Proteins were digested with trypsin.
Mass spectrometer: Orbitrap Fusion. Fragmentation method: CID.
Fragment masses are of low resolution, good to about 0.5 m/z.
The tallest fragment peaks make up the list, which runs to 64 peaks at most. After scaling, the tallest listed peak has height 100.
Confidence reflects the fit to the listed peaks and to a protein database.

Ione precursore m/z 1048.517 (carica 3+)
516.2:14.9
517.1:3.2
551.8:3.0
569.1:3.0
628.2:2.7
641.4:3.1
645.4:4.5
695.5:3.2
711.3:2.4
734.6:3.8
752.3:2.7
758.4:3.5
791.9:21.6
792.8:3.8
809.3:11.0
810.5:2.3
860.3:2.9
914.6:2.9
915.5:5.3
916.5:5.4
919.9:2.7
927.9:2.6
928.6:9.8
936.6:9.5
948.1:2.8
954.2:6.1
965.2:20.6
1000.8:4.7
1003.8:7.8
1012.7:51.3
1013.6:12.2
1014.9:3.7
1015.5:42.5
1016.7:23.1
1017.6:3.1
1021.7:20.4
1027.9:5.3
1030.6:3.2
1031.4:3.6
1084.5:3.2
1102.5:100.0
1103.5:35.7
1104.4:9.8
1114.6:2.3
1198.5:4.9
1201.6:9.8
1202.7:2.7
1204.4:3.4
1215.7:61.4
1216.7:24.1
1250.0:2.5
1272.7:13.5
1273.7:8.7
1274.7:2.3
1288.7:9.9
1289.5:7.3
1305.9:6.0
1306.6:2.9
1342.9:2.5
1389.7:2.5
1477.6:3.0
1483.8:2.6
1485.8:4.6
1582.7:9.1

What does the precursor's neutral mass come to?
First m/z − 1.00728, then × 3: 3142.529 Da.

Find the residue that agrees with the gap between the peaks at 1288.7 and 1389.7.
Observed 101.0, residue mass 101.0, matched to threonine (T).

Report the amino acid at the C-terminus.
Arginine (R).

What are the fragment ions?
  516.2 y4
  517.1 y4 iso1
  645.4 y5
  695.5 y13(2+)
  758.4 b5
  791.9 b14(2+)
  916.5 b7
  928.6 b17(2+)
  936.6 y18(2+)
  965.2 y19(2+)
  1012.7 b19-H2O(2+) or y20-H2O(2+)
  1015.5 y9
  1021.7 b19(2+) or y20(2+)
  1031.4 b8
  1102.5 y10 or b9
  1114.6 y22(2+)
  1201.6 y11
  1202.7 y11 iso1
  1215.7 b10
  1216.7 b10 iso1
  1272.7 b11
  1273.7 b11 iso1
  1288.7 y12
  1289.5 y12 iso1
  1389.7 y13
  1483.8 b13
  1582.7 b14

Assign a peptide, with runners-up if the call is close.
{"[+229.1629]-TLNAEGTDALGPNVDGTSVSPGDTEPMIR": "almost certain"}

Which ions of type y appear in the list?
y4, y5, y9, y11, y12, y13, y18, y19 and y22.